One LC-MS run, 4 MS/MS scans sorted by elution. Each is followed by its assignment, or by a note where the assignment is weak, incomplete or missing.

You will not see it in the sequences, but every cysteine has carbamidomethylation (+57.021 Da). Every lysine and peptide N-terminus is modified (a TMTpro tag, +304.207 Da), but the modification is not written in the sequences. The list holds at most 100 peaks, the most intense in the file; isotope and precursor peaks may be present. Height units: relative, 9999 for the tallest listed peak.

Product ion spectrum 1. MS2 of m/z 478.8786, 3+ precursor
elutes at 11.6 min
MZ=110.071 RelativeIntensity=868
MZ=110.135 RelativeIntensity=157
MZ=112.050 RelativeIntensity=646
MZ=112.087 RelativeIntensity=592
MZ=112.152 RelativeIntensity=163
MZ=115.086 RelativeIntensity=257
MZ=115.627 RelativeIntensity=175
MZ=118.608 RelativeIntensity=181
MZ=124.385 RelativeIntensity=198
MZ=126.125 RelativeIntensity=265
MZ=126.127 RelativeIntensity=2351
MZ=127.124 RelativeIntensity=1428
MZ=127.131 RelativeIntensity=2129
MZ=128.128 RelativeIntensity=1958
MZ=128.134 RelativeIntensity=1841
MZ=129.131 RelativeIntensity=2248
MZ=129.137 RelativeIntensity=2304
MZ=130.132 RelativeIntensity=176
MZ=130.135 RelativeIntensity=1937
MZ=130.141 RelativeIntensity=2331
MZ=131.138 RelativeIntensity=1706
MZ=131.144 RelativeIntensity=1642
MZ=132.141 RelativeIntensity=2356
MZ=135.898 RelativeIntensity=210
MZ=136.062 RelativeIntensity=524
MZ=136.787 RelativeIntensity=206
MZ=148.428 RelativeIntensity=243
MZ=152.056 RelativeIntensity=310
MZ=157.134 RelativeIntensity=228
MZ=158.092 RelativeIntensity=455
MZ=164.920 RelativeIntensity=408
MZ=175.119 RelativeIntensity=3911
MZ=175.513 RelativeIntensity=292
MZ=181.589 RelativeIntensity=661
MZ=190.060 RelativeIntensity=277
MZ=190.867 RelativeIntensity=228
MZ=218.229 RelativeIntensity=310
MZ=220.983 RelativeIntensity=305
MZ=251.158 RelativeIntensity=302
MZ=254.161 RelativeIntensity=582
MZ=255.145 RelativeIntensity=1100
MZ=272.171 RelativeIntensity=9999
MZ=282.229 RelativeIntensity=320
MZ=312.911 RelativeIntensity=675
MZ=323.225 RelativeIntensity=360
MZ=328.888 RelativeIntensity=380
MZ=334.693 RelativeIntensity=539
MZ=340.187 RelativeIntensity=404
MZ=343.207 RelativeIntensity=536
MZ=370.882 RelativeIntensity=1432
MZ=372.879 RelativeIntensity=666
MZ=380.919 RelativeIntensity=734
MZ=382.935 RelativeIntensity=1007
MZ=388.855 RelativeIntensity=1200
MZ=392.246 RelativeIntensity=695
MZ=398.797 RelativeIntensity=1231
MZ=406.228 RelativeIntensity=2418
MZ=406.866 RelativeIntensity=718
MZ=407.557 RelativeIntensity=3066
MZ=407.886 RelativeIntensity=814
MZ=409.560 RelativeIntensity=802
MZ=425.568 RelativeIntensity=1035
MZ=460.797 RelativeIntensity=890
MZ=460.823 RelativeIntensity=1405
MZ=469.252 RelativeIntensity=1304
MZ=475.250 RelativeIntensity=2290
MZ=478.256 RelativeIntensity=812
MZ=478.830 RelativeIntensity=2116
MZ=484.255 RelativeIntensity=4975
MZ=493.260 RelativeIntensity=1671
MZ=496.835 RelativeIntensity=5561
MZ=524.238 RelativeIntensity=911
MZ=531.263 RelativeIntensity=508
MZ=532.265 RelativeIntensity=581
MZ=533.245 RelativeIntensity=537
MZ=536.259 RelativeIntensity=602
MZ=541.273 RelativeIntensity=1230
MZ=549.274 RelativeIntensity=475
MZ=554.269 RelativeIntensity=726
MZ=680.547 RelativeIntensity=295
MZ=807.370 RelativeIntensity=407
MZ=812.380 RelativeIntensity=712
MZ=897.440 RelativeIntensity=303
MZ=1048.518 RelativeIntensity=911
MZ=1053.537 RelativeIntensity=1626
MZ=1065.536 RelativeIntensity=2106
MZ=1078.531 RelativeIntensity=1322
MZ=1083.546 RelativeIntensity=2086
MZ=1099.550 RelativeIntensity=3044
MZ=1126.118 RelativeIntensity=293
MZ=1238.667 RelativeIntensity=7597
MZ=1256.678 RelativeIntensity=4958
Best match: SHRGS[+79.9663]SS[+79.9663]PR (confidence 0.90)
Theoretical neutral mass: 1433.6138 Da
From protein: Zinc finger Ran-binding domain-containing protein 2 (Zranb2, Q9R020)
Species: Mus musculus
Measured neutral mass: 1433.614 Da
Peaks accounted for: 110.07 imm H, 112.09 imm R-NH3, 126.13 reporter, 126.13 reporter, 127.12 reporter, 127.13 reporter, 128.13 reporter, 128.13 reporter, 129.13 reporter, 129.14 reporter, 130.13 reporter, 130.14 reporter, 130.14 reporter, 131.14 reporter, 131.14 reporter, 132.14 reporter, 158.09 y1-NH3, 175.12 y1, 254.16 y2-H2O, 255.15 y2-NH3, 272.17 y2, 334.69 b3-NH3++, 343.21 b3++, 392.25 b1, 406.23 b5-H3PO4++, 533.25 b7-H3PO4++

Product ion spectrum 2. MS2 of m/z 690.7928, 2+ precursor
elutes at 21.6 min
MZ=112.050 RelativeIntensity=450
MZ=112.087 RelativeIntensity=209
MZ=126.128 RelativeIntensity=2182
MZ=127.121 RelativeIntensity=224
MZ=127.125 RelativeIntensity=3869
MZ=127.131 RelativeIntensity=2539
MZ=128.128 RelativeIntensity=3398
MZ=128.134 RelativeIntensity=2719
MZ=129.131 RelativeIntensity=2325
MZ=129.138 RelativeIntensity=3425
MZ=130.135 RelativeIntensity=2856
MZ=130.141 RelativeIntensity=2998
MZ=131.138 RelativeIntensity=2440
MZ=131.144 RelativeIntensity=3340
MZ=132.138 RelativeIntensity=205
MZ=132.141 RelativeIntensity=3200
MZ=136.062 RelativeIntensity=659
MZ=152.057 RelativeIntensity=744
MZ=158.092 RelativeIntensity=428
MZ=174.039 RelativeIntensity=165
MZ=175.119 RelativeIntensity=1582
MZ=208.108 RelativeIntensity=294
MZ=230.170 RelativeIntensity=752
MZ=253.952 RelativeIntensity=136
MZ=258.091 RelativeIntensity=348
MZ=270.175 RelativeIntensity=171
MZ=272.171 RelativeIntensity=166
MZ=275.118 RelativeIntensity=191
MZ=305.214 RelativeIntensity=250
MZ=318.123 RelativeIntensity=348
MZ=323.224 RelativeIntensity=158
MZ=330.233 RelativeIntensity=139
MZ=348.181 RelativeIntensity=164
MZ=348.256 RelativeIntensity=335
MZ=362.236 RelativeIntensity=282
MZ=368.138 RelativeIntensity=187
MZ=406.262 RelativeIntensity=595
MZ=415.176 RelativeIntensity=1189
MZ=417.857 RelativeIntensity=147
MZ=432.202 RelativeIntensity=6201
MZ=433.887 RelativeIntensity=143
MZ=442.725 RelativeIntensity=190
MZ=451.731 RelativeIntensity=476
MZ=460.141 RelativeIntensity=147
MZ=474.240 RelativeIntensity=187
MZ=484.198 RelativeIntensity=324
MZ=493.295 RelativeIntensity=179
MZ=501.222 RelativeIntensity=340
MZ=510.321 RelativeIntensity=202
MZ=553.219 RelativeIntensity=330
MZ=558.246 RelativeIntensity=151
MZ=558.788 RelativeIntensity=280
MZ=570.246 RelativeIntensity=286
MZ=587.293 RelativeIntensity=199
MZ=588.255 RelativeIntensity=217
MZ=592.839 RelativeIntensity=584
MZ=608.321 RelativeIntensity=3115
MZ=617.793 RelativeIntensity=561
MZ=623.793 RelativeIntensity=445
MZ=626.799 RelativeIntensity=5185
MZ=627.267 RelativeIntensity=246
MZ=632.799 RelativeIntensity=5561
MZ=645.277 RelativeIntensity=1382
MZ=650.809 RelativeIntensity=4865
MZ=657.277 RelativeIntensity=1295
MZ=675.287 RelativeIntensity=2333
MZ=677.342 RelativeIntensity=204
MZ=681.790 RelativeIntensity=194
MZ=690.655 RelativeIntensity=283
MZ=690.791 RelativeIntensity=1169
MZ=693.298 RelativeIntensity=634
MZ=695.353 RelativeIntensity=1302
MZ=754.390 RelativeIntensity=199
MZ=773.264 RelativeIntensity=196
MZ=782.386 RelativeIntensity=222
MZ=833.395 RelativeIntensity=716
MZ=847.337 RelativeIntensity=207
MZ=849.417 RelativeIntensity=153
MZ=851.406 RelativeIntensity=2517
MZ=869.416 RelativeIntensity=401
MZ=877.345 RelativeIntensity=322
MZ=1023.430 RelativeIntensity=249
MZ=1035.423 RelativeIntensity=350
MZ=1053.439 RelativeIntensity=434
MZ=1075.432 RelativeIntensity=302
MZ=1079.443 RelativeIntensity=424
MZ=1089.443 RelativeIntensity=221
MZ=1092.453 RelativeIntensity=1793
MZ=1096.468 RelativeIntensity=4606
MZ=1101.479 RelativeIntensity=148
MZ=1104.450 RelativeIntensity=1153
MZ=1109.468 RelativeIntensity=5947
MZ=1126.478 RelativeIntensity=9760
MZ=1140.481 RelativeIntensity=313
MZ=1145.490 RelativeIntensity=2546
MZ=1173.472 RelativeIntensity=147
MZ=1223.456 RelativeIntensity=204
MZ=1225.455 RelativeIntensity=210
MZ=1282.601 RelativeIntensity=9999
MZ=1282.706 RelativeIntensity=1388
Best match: TSDSSS[+79.9663]PCR (confidence 0.99)
Theoretical neutral mass: 1379.5713 Da
Measured neutral mass: 1379.571 Da
Peaks accounted for: 112.09 imm R-NH3, 126.13 reporter, 127.12 reporter, 127.13 reporter, 127.13 reporter, 128.13 reporter, 128.13 reporter, 129.13 reporter, 129.14 reporter, 130.14 reporter, 130.14 reporter, 131.14 reporter, 131.14 reporter, 132.14 reporter, 132.14 reporter, 158.09 y1-NH3, 175.12 y1, 305.21 cleaved tag, 318.12 y2-NH3, 406.26 b1, 415.18 y3-NH3, 432.20 y3, 493.30 b2, 501.22 y4-H3PO4, 588.26 y5-H3PO4, 608.32 b3, 675.29 y6-H3PO4, 677.34 b4-H2O, 681.79 precursor-H2O++, 690.79 precursor++, 695.35 b4, 754.39 a5, 773.26 y6, 782.39 b5, 851.41 b6-H3PO4, 877.35 y8-H3PO4

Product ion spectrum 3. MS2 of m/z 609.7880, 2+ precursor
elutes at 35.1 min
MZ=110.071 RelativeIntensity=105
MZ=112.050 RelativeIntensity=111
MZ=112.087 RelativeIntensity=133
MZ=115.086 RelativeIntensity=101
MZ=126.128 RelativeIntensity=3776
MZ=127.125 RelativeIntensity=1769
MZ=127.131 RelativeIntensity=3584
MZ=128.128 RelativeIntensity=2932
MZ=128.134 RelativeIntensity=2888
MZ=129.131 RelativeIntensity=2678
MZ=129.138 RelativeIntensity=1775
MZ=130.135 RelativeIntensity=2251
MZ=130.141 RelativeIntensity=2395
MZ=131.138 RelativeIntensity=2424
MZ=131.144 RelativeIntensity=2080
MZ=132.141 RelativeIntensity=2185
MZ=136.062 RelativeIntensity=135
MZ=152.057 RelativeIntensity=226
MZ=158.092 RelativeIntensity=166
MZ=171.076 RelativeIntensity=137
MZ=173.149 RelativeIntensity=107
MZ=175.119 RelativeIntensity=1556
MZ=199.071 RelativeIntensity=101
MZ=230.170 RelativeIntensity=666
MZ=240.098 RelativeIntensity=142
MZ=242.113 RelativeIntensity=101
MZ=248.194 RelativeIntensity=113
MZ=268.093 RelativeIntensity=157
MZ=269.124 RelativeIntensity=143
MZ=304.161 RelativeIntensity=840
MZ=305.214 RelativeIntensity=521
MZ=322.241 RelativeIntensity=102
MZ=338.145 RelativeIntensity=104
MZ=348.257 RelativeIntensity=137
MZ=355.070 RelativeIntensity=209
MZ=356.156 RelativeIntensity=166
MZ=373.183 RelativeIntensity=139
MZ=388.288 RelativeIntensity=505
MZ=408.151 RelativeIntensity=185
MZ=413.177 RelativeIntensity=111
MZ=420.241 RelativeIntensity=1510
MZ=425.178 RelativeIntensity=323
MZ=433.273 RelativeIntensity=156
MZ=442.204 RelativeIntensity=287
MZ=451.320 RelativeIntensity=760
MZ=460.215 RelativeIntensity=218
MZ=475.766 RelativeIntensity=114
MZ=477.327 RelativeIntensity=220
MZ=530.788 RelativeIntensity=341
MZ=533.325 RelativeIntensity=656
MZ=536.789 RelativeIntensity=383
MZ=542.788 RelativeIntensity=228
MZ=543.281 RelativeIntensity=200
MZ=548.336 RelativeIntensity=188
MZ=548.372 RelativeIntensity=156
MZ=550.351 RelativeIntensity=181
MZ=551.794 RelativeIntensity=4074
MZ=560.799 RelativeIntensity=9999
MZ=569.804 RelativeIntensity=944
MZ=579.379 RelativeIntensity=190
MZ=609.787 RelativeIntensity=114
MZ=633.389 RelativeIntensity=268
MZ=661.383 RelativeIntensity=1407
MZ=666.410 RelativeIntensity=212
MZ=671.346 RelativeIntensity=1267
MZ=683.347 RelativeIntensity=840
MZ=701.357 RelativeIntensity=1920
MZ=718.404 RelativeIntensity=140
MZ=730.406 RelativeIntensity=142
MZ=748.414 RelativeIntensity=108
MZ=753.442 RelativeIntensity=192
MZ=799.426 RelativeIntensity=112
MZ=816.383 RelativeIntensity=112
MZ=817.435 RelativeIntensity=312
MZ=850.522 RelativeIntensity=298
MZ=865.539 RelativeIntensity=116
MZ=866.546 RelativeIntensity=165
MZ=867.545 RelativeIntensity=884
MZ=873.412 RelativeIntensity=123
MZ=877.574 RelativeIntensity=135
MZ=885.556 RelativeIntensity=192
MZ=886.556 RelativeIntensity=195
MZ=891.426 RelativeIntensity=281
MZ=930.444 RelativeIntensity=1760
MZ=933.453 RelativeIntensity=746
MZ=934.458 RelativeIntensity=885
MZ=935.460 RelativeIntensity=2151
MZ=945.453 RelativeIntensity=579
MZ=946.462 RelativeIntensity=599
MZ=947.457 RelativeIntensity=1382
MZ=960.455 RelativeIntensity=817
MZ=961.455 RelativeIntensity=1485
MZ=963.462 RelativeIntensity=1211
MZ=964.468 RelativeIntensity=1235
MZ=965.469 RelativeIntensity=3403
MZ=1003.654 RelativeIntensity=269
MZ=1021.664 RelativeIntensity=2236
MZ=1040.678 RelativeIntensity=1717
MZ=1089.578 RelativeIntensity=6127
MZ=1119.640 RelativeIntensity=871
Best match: DLQSS[+79.9663]ER (confidence 0.95)
Theoretical neutral mass: 1217.5614 Da
From protein: Serine/arginine repetitive matrix protein 2 (Srrm2, Q8BTI8)
Species: Mus musculus
Measured neutral mass: 1217.561 Da
Peaks accounted for: 112.09 imm R-NH3, 126.13 reporter, 127.13 reporter, 127.13 reporter, 128.13 reporter, 128.13 reporter, 129.13 reporter, 129.14 reporter, 130.14 reporter, 130.14 reporter, 131.14 reporter, 131.14 reporter, 132.14 reporter, 158.09 y1-NH3, 175.12 y1, 304.16 y2, 305.21 cleaved tag, 373.18 y3-H3PO4, 420.24 b1, 460.22 y4-H3PO4, 533.33 b2, 560.80 precursor-H3PO4++, 609.79 precursor++, 633.39 a3, 661.38 b3, 701.36 y6-H3PO4, 730.41 b4-H2O, 748.41 b4, 817.44 b5-H3PO4

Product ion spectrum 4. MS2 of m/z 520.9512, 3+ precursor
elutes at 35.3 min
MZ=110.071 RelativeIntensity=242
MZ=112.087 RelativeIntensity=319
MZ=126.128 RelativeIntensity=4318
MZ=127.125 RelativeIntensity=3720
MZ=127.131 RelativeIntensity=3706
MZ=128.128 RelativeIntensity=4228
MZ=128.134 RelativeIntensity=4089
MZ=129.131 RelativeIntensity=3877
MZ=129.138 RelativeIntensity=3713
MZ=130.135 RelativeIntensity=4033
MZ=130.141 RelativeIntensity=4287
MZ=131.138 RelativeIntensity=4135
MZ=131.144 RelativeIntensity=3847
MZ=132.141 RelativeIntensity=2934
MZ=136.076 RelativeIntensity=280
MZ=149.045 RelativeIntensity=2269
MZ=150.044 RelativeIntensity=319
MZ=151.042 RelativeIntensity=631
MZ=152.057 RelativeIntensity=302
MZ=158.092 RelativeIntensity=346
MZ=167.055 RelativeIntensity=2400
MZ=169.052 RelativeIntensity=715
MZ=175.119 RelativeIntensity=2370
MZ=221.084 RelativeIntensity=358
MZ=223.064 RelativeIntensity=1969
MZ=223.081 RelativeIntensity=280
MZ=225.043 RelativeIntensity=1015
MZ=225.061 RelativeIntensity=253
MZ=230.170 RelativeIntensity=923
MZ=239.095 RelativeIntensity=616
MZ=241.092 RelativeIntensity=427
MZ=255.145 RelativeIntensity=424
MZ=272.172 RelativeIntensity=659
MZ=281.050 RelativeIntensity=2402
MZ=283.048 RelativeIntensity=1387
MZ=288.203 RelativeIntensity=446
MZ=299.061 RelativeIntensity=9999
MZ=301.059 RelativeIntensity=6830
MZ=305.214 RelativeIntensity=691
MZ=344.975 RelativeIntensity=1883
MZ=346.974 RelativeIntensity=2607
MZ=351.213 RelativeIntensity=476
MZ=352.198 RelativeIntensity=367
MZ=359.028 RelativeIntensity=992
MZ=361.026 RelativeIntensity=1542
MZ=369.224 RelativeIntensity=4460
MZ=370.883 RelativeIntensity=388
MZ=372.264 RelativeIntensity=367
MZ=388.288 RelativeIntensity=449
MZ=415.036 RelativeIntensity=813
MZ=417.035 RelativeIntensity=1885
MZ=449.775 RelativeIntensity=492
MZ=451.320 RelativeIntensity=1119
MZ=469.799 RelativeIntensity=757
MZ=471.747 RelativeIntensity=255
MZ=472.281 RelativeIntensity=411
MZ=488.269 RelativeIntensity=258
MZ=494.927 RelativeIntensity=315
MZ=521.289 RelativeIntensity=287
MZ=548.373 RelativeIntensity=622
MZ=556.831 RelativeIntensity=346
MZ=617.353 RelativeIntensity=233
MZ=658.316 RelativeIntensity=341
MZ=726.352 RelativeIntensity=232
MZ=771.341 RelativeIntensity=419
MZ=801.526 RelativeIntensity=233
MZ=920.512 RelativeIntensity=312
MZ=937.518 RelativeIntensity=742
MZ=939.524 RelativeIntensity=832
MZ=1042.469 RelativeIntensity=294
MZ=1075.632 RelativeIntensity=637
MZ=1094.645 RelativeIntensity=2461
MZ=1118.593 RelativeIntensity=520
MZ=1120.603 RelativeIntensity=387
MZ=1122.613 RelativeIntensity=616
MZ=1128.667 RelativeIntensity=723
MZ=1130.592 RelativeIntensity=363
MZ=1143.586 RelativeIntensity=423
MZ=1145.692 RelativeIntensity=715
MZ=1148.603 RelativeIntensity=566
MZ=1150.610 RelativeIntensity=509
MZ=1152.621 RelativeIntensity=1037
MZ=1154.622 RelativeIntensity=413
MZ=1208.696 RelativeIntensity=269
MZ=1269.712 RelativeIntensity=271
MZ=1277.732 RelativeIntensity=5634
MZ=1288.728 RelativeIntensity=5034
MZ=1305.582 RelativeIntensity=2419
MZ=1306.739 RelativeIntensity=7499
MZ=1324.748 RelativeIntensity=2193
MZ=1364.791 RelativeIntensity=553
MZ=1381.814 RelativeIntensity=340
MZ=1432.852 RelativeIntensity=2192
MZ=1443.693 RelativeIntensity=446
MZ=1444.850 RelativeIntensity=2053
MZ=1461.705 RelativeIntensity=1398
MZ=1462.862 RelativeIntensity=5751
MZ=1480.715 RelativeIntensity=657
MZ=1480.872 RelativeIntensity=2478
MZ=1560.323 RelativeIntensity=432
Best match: KSNSS[+79.9663]PPR (confidence 0.75); KSNS[+79.9663]SPPR (confidence 0.15)
The site of the modification is ambiguous.
From protein: E3 ubiquitin-protein ligase RBBP6 (Rbbp6, P97868)
Species: Mus musculus
Measured neutral mass: 1559.832 Da
Peaks accounted for under the best match: 112.09 imm R-NH3, 126.13 reporter, 127.13 reporter, 127.13 reporter, 128.13 reporter, 128.13 reporter, 129.13 reporter, 129.14 reporter, 130.14 reporter, 130.14 reporter, 131.14 reporter, 131.14 reporter, 132.14 reporter, 158.09 y1-NH3, 175.12 y1, 255.15 y2-NH3, 272.17 y2, 305.21 cleaved tag, 351.21 y3-H2O, 352.20 y3-NH3, 369.22 y3, 469.80 b3++, 726.35 y7-H3PO4, 1094.65 b5-H3PO4, 1288.73 b7-H3PO4

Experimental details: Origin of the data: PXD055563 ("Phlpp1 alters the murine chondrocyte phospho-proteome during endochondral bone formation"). Organism of origin: Mus musculus. Experimental condition: material: chondrocytes; extract: phosphopeptide enriched (Fe-NTA); fraction: 05. Digested with trypsin. The mass spectrometer was Orbitrap Fusion Lumos.